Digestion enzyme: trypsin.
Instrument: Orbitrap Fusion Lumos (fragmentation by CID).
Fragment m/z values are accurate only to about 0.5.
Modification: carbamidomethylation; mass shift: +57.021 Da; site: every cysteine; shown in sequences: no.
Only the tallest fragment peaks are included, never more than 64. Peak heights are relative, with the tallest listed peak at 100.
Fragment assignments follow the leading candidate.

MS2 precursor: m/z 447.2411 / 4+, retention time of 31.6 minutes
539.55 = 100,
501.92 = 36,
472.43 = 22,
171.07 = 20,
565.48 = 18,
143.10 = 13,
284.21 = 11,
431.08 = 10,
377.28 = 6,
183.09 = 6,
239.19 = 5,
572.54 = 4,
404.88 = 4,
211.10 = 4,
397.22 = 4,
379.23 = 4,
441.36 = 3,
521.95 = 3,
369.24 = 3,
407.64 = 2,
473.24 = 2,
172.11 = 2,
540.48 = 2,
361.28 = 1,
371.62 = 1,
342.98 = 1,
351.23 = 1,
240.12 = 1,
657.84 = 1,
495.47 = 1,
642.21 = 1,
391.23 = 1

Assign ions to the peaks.
  501.92 y12+++
  539.55 y13+++ +L
  572.54 y14+++ +V
  171.07 b2+ +AV
  284.21 b3+ +L
  143.10 a2+

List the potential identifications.
* AVLPFHEHLTHLSER (confidence 98%)

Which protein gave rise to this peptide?
Acetyltransferase (H641_08275, U1GB38), residues 99 to 113; the same sequence is also encoded elsewhere (other genes: 1).

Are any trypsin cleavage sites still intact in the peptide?
No site was missed.

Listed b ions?
b2 and b3.

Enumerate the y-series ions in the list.
y12, y13 and y14.